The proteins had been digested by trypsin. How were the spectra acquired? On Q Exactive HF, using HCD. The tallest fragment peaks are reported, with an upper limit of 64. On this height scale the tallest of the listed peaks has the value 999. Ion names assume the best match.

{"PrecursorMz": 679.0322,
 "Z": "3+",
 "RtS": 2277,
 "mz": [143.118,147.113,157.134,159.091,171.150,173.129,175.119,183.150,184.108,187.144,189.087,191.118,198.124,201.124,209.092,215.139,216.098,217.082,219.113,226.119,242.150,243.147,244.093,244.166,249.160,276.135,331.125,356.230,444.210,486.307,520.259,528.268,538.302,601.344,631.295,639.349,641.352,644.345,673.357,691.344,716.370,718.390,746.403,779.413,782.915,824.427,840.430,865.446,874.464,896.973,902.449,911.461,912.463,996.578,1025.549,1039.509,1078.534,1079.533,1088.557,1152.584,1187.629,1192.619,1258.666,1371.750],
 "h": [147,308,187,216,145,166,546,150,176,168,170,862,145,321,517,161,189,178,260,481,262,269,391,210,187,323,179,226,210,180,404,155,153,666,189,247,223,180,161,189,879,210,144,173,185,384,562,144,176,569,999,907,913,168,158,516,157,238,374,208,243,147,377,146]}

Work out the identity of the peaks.
- 159.091: imm. W
- 175.119: y1
- 226.119: b2-NH3
- 243.147: b2
- 356.230: b3
- 520.259: y8^2
- 601.344: y5
- 673.357: parent-NH3^3
- 716.370: y6
- 718.390: y12^2
- 782.915: y13^2
- 840.430: y14^2
- 896.973: y15^2
- 902.449: y7
- 996.578: b9
- 1039.509: y8
- 1152.584: y9

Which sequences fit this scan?
NKLDEGLLLHWN(deam)GIQQR
Confidence in the match: almost certain, 99%